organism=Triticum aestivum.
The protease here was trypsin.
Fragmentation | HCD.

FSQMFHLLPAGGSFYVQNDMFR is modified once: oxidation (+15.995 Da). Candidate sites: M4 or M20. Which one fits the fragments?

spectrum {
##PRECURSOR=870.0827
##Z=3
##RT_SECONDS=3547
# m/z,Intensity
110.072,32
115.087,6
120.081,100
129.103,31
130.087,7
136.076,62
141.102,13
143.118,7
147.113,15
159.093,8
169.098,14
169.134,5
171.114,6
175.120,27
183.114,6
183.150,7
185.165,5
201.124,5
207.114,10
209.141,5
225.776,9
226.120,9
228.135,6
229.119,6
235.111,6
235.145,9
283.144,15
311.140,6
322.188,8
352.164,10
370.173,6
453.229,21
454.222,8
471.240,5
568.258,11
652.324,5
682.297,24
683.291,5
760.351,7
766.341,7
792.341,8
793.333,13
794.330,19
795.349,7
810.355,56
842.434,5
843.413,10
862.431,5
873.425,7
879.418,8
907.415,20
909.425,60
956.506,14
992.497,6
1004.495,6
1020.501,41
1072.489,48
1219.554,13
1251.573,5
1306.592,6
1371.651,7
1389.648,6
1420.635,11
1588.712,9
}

There is a fit between y6 at 810.355, y7 at 909.425 and y8 at 1072.489 and M4, and none between y6 at 810.355, y7 at 909.425 and y8 at 1072.489 and M20. The location is M4: FSQM[Oxidation]FHLLPAGGSFYVQNDMFR.

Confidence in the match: 90%
Peak annotations: 120.081 immonium F | 136.076 immonium Y | 909.425 y7 | 810.355 y6 | 1072.489 y8 | 1020.501 b8 | 110.072 immonium H | 175.120 y1 | 682.297 y5 | 453.229 y3 | 907.415 b7 | 794.330 b6 | 283.144 int(FY-28) | 956.506 b8-64 | 169.098 int(PA) | 141.102 int(PA-28) | 1219.554 y9 | 793.333 y6-17 | 568.258 y4 | 1420.635 y12 | 207.114 a2 | 843.413 b7-64 | 226.120 int(PAG) | 1588.712 y14 | 322.188 y2 | 879.418 a7 | 792.341 y6-18 | 1371.651 b13-18 | 760.351 b14-17^2 | 766.341 a6 | 1389.648 b13 | 370.173 int(PAGGS) | 228.135 int(VQ) | 311.140 int(FY) | 1306.592 y10 | 235.111 b2 | 992.497 a8